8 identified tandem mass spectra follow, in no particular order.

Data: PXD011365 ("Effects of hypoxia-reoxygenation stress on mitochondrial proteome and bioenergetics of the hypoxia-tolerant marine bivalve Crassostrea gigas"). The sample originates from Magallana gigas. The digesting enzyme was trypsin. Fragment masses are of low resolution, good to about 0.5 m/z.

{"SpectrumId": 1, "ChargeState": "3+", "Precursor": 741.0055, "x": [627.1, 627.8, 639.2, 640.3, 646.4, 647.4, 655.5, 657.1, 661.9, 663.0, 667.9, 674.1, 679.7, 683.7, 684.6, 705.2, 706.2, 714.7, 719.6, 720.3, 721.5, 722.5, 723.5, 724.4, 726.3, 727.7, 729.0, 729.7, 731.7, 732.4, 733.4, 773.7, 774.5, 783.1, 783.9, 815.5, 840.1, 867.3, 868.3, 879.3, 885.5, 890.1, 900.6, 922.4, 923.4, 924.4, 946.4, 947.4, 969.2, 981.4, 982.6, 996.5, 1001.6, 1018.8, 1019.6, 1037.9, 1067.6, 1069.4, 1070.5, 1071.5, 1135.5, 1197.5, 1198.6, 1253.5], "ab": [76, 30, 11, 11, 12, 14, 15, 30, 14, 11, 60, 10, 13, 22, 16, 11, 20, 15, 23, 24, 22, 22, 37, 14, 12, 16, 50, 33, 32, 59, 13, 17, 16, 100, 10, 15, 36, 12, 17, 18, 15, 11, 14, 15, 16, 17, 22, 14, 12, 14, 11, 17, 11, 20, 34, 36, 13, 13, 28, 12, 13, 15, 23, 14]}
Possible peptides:
  DSPENNPNTPFEFTQENIK (good)
Order not fixed by the main ion series: D1-N5, P7-N8, P10-E12, T14-E16
Explained peaks:
mz,ion
627.1,y10^2
657.1,b6
732.4,y6
733.4,y6+i
783.1,y13^2
840.1,y14^2
868.3,b8
879.3,y7
924.4,b16^2
969.2,b9
981.4,b17^2
1037.9,b18^2

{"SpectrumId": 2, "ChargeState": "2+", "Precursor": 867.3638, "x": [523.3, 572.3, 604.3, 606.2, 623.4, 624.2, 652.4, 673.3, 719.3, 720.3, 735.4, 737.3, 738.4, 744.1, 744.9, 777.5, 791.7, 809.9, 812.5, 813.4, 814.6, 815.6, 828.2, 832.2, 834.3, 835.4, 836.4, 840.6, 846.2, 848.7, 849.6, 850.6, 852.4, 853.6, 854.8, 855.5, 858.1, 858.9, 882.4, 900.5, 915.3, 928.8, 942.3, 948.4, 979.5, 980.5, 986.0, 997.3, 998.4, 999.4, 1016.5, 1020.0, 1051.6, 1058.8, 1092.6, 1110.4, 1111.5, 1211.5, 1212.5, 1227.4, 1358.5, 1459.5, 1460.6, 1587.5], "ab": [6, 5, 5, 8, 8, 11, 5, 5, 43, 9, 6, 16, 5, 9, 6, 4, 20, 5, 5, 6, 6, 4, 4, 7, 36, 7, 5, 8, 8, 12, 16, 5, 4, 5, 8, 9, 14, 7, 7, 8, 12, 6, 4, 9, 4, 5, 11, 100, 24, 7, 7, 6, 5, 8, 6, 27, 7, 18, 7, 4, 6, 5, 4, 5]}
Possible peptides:
  DMEFTIYDDDDVQK (firm)
Order not fixed by the main ion series: M2-E3, D10-V12
Explained peaks:
mz,ion
523.3,b4
604.3,y5
606.2,b5-H2O
624.2,b5
719.3,y6
720.3,y6+i
737.3,b6
738.4,b6+i
809.9,y13^2
834.3,y7
835.4,y7+i
858.1,parent-H2O^2
882.4,b7-H2O
900.5,b7
979.5,y8-H2O
980.5,y8-NH3
997.3,y8
998.4,y8+i
1092.6,y9-H2O
1110.4,y9
1111.5,y9+i
1211.5,y10
1212.5,y10+i
1227.4,b10-H2O
1358.5,y11
1459.5,b12
1460.6,b12+i
1587.5,b13

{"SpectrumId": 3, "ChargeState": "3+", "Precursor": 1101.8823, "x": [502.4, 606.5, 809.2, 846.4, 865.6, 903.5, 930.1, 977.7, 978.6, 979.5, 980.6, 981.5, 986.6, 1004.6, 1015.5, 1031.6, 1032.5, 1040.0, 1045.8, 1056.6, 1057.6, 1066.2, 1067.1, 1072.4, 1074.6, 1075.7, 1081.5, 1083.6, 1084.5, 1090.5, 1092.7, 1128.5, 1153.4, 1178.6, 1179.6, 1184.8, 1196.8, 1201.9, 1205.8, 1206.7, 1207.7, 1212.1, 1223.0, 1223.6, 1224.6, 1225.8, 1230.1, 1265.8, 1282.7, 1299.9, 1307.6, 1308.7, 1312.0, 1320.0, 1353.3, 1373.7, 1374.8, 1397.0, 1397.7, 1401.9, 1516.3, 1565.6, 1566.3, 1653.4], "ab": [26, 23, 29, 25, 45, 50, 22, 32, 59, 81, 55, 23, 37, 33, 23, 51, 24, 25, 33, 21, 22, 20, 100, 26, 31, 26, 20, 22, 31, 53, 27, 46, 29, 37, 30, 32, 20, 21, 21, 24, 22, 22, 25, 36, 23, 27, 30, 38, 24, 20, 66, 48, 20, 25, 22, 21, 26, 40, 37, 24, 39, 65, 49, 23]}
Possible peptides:
  IGLEEFTQIFEPVLLEYYDTGNTEEVVR (good)
Order not fixed by the main ion series: I1-I9, P12-L14, Y18-D19, N22-E24, E25-V27
Explained peaks:
mz,ion
502.4,y4
809.2,b14^2
846.4,y7
865.6,b15^2
903.5,y8
930.1,b16^2
1004.6,y9
1031.6,b9
1032.5,b9+i
1178.6,b10
1179.6,b10+i
1230.1,b21^2
1282.7,y11
1307.6,b11
1308.7,b11+i
1401.9,b24^2
1565.6,b27^2

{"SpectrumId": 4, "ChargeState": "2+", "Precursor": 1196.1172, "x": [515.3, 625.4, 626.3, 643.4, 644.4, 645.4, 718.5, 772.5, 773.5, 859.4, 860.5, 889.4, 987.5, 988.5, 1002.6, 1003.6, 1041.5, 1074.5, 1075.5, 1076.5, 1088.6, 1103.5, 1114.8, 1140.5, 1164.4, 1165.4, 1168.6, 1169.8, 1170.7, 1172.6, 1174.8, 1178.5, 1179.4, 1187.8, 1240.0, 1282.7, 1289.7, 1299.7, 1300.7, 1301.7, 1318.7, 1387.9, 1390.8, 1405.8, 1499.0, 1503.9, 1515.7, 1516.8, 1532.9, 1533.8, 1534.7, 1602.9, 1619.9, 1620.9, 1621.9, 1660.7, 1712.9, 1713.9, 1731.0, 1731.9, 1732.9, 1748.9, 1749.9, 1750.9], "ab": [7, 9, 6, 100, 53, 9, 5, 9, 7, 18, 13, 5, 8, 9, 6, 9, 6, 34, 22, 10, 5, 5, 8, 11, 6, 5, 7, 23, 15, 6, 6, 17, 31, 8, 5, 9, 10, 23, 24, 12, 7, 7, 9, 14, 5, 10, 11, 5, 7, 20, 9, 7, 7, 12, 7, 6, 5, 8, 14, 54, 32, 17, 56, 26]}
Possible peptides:
  EAVSEFIILTTLSQSEPPSSQK (good)
Order not fixed by the main ion series: E1-I8, T11-L12, P17-K22
Explained peaks:
mz,ion
625.4,y6-H2O
643.4,y6
644.4,y6+i
772.5,y7
859.4,y8
889.4,b8
987.5,y9
1002.6,b9
1074.5,y10
1103.5,b10
1289.7,a12
1299.7,b12-H2O
1515.7,b14-NH3
1516.8,b14-NH3+i
1532.9,b14
1602.9,b15-NH3
1619.9,b15
1731.0,b16-H2O
1731.9,b16-NH3
1732.9,b16-NH3+i
1748.9,b16

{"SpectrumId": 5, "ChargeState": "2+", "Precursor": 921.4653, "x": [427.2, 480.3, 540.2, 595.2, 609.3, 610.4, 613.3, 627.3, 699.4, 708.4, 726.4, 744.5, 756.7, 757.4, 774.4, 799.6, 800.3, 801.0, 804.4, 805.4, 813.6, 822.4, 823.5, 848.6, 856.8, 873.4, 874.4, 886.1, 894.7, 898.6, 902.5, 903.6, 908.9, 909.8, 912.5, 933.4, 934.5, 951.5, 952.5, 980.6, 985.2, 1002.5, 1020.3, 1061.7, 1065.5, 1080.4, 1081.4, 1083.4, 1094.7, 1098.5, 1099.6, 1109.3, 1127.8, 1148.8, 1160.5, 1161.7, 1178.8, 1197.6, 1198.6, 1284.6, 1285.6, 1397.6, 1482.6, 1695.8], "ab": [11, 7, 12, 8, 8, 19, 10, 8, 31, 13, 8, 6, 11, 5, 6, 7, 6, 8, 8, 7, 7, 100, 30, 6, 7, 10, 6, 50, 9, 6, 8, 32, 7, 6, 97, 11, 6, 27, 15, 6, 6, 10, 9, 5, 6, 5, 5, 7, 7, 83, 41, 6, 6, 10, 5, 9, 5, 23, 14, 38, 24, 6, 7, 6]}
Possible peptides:
  ESLDLSVFEPDHINVK (firm)
Order not fixed by the main ion series: E1-S2, P10-D11, H12-I13, N14-K16
Explained peaks:
mz,ion
427.2,b4-H2O
540.2,b5-H2O
610.4,y5
627.3,b6-H2O
699.4,y12^2
708.4,y6-NH3
726.4,b7-H2O
744.5,b7
756.7,y13^2
813.6,y14^2
822.4,y7
823.5,y7+i
873.4,b8-H2O
912.5,parent-H2O^2
933.4,y8-H2O
951.5,y8
952.5,y8+i
1002.5,b9-H2O
1020.3,b9
1080.4,y9-H2O
1098.5,y9
1099.6,y9+i
1197.6,y10
1198.6,y10+i
1284.6,y11
1285.6,y11+i
1397.6,y12
1482.6,b13

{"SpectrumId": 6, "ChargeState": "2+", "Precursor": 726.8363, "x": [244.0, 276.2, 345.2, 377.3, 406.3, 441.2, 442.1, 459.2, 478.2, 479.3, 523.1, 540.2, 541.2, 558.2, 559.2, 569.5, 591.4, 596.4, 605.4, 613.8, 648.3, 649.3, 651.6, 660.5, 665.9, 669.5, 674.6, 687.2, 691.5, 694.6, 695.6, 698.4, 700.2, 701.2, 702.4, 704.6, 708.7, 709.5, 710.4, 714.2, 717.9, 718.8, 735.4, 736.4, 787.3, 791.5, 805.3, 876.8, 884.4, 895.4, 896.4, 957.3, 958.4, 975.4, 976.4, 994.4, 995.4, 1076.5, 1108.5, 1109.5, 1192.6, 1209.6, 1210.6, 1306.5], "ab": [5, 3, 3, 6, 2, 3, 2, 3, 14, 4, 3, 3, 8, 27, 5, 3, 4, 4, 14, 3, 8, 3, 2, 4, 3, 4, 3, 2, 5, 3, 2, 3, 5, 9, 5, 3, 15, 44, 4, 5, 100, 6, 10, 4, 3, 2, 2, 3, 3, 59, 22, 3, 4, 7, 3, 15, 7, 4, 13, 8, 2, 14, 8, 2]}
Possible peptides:
  DQTNVC[Carbamidomethyl]SGLTTEK (firm)
Order not fixed by the main ion series: none
Explained peaks:
mz,ion
244.0,b2
276.2,y2
345.2,b3
377.3,y3
441.2,b4-H2O
459.2,b4
478.2,y4
479.3,y4+i
540.2,b5-H2O
541.2,b5-NH3
558.2,b5
559.2,b5+i
591.4,y5
605.4,y11^2
648.3,y6
649.3,y6+i
669.5,y12^2
700.2,b6-H2O
701.2,b6-NH3
717.9,parent-H2O^2
735.4,y7
736.4,y7+i
787.3,b7-H2O
805.3,b7
895.4,y8
896.4,y8+i
957.3,b9-H2O
958.4,b9-NH3
975.4,b9
994.4,y9
995.4,y9+i
1076.5,b10
1108.5,y10
1109.5,y10+i
1192.6,y11-NH3
1209.6,y11
1210.6,y11+i
1306.5,b12

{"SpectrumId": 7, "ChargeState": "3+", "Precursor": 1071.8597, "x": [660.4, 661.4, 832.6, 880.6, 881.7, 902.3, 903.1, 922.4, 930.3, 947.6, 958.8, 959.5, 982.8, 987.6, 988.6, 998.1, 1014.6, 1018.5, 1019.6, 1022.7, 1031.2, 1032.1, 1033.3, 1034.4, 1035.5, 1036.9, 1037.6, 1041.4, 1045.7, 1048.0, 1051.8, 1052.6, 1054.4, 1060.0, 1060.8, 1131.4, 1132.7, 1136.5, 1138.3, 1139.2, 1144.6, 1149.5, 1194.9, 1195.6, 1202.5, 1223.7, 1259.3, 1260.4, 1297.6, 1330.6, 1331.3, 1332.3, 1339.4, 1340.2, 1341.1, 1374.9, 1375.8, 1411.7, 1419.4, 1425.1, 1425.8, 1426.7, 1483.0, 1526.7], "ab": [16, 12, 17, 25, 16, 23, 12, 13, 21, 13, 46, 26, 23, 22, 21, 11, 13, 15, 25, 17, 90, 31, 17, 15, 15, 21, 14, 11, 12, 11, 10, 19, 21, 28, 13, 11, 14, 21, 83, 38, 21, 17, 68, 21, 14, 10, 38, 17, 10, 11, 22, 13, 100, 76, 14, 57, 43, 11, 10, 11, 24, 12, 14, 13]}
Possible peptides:
  YSNTAC[Carbamidomethyl]ELLTSDVSQINDALADSEELVKK (good)
Order not fixed by the main ion series: Y1-N3, S14-D18, S23-K29
Explained peaks:
mz,ion
832.6,y7
880.6,y16^2
922.4,b8-NH3
930.3,y17^2
947.6,y8
987.6,y18^2
1018.5,y9
1031.2,y19^2
1052.6,b9
1131.4,y10
1136.5,b10-NH3
1138.3,y21^2
1194.9,y22^2
1202.5,y11
1259.3,y23^2
1339.4,y24^2
1374.9,y25^2
1425.1,y26^2

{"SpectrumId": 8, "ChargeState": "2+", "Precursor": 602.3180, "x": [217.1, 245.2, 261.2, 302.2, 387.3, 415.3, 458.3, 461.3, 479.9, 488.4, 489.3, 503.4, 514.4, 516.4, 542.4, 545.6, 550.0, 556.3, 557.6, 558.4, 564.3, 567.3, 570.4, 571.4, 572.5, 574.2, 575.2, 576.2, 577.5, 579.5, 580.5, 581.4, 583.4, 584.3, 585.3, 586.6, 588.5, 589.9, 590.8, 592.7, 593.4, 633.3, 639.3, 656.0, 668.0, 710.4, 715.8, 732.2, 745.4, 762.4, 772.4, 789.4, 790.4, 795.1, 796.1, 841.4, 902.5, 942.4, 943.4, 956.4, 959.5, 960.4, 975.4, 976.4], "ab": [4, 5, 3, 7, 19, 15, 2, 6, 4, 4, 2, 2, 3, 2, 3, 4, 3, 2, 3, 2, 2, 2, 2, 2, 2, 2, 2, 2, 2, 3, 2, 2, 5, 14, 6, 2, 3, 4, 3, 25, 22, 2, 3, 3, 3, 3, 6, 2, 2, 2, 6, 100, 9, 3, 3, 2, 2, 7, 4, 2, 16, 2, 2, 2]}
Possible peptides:
  IMGIPEVTDTK (firm)
Order not fixed by the main ion series: I1-M2, P5-K11
Explained peaks:
mz,ion
217.1,a2
245.2,b2
302.2,b3
387.3,a4
415.3,b4
593.4,parent-H2O^2
772.4,y7-NH3
789.4,y7
790.4,y7+i
959.5,y9
960.4,y9+i